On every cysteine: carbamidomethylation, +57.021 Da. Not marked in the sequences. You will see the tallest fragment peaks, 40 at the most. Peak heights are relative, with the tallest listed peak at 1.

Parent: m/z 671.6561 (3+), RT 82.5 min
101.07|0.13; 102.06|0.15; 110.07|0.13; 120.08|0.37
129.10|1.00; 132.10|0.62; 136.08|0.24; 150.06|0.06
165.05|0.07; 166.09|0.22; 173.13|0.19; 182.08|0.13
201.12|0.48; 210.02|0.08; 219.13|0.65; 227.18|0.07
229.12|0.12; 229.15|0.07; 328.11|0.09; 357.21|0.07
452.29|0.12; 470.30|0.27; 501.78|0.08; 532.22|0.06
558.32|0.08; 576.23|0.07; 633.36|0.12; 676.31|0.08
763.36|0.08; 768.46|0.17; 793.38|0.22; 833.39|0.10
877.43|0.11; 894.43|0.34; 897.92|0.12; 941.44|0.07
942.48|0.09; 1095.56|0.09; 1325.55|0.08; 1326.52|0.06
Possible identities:
1. DLKLYEDNQTSRMAESL: very high
Mods: none
Formula: C84H137N23O32S
Calculated monoisotopic mass: 2011.9521 Da
Precursor mass error: -2.8 ppm
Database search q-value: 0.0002
Protein match: Guanine nucleotide-binding protein G(z) subunit alpha (GNAZ, P19086)
Observed mass: 2011.946 Da
Residues the ladder does not order: D1-L2, E6-D7, N8-Q9, S11-A14
Peak annotations: Imm-Q = 101.07; Imm-E = 102.06; y1 = 132.10; Imm-Y = 136.08; a2 = 201.12; y2 = 219.13; b2 = 229.12; b3 = 357.21; b4-H2O = 452.29; b4 = 470.30; b5 = 633.36; y7 = 793.38; b14++ = 833.39; b7 = 877.43; y8 = 894.43; b15++ = 897.92; b16++ = 941.44

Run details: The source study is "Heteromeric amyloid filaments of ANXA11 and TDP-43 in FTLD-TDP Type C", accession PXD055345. organism=Homo sapiens. Sample details: material: prefrontal cortex, sarkosyl-insoluble filament extract; clinical group: FTLD-TDP type C; extract: sarkosyl-insoluble, chymotrypsin digest; fraction: 2. Digest: chymotrypsin. The fragmentation method was HCD, and the measurements were made on Q Exactive Plus.